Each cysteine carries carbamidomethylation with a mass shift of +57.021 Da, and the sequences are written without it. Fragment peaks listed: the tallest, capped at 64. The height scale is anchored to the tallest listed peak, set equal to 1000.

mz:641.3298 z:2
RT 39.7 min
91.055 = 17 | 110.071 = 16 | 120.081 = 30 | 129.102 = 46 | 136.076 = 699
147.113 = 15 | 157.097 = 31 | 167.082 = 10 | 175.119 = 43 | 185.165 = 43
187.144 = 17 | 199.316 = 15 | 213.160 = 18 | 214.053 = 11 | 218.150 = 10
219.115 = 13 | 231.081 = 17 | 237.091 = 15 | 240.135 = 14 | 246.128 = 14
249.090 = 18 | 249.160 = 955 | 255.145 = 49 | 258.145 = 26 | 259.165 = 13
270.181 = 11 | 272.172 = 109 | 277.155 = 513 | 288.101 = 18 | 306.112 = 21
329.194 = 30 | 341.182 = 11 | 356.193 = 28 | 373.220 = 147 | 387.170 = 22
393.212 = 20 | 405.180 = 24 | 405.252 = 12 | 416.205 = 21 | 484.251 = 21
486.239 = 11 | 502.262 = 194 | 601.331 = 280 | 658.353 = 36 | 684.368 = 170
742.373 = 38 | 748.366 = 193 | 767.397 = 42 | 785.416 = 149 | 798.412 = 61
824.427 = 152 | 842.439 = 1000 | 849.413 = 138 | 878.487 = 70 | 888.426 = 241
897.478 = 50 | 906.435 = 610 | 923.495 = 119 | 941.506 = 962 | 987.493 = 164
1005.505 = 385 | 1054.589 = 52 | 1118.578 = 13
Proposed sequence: YLVGTM(ox)VETPR (99%)
PTMs: oxidation on M6
Theoretical neutral mass: 1280.6435 Da
Explained intensity: 90%
Bonds covered: 10 of 10
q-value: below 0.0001
Neutral mass: 1280.645 Da
Residues the ladder does not order: none
Labelled peaks: {"y8-64": 842.439, "y9-64": 941.506, "a2": 249.160, "immonium Y": 136.076, "y8": 906.435, "b2": 277.155, "y9": 1005.505, "y5": 601.331, "y8-18": 888.426, "y4": 502.262, "y6": 748.366, "y6-64": 684.368, "y9-18": 987.493, "y7-64": 785.416, "y3": 373.220, "y7": 849.413, "y2": 272.172, "y10-64": 1054.589, "y2-17": 255.145, "int. VG-28": 129.102, "y1": 175.119, "int. LV-28": 185.165, "int. VG": 157.097, "y3-17": 356.193, "int. VGT": 258.145, "int. VGTM(ox)": 405.180, "int. GTM(ox)": 306.112, "y7-18^2+": 416.205, "y4-18": 484.251, "int. GTM(ox)-18": 288.101, "int. LV": 213.160, "int. TM(ox)": 249.090, "int. TM(ox)-18": 231.081, "int. VGT-18": 240.135, "y10": 1118.578, "int. LVG": 270.181}

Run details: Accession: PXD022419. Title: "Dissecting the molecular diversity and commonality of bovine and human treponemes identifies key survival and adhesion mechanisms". The peptides result from digestion with trypsin. MS/MS acquired on Q Exactive.